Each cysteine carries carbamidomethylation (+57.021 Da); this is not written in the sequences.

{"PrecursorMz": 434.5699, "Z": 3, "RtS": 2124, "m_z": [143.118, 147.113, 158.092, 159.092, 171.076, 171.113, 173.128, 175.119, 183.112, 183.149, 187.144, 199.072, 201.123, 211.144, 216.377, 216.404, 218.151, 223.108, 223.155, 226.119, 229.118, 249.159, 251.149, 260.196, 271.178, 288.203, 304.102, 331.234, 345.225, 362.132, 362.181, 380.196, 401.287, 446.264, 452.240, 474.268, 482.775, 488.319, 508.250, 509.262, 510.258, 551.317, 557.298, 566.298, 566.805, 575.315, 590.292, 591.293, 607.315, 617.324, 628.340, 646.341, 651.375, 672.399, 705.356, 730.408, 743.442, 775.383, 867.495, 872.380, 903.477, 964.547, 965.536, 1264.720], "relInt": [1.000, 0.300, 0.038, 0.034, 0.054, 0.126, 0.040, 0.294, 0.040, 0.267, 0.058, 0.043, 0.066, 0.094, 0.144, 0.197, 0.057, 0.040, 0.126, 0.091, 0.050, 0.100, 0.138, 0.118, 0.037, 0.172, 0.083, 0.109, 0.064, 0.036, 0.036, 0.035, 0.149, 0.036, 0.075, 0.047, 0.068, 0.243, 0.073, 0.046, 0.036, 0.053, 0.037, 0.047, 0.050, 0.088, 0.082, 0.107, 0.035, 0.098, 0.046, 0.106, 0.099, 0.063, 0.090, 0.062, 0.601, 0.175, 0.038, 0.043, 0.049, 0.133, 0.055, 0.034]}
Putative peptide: GILDKEEADAIK
Assignment confidence: 0.99
Modified residues: none
Molecular formula: C56H96N14O21
Precursor mass error: +0.3 ppm
Bond coverage: 8 of 11
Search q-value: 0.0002
Source protein: Secretogranin-3 (SCG3, A6QLI2)
Protein's organism: Bos taurus
Residues whose order the peaks leave open: G1-I2, L3-D4, E7-A8
Peaks accounted for:
m/z 143.118: a2
m/z 147.113: y1
m/z 775.383: y7
m/z 171.113: b2
m/z 260.196: y2
m/z 331.234: y3
m/z 646.341: y6
m/z 452.240: y8++
m/z 903.477: y8
m/z 566.298: y10++
m/z 557.298: y10-H2O++
m/z 446.264: y4

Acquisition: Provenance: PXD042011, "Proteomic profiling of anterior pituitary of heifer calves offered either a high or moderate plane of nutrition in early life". The origin of the sample is Bos taurus. The study asks how an enhanced plane of nutrition in early life affects the anterior pituitary proteome of heifer calves. Calves were fed a high or moderate plane of nutrition from 3 to 21 weeks of age. Anterior pituitary tissue was then harvested for label-free proteomics. The digestion used trypsin. Fragmentation: HCD; instrument: Q Exactive HF.